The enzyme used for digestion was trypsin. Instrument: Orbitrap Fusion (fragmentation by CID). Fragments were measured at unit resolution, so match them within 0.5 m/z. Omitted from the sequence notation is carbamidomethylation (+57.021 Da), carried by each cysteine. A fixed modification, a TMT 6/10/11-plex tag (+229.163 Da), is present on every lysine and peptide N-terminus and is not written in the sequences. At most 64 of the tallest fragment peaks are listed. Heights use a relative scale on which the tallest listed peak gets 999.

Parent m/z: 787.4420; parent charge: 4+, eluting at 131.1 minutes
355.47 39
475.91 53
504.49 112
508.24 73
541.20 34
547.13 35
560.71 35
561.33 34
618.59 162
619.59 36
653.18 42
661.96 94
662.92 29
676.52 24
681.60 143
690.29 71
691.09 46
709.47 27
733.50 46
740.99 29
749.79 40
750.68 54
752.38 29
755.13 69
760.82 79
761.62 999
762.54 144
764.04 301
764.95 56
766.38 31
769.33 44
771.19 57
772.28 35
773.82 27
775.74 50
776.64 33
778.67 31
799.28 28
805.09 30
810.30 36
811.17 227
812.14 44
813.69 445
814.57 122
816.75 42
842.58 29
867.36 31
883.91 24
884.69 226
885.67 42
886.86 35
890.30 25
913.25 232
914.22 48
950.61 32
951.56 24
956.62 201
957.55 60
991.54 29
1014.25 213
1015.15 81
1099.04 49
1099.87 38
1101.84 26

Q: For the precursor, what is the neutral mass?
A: That works out to 3145.739 Da: (m/z − 1.00728) × 4.

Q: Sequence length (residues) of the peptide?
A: Peptide length = 22 residues.

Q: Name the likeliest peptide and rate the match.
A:
  HTLQLQGLDSGFVPSVQDFDKK | confident, 99%

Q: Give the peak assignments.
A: 504.49 b7 2+, 618.59 b9 2+, 661.96 b10 2+, 681.60 b11-H2O 2+, 709.47 b4, 733.50 y2, 761.62 y9 2+, 764.04 b12 2+, 811.17 y10 2+, 813.69 b13 2+ or y18 3+, 884.69 y11 2+, 913.25 y12 2+, 950.61 b6, 951.56 b6 iso1, 956.62 y13 2+, 1014.25 y14 2+

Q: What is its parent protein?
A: Oxysterol-binding protein-related protein 9 (OSBPL9, Q96SU4), residues 101 to 122.

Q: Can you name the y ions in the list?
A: y2, y9, y10, y11, y12, y13 and y14.

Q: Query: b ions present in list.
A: b4, b6, b7, b9, b10 and b12.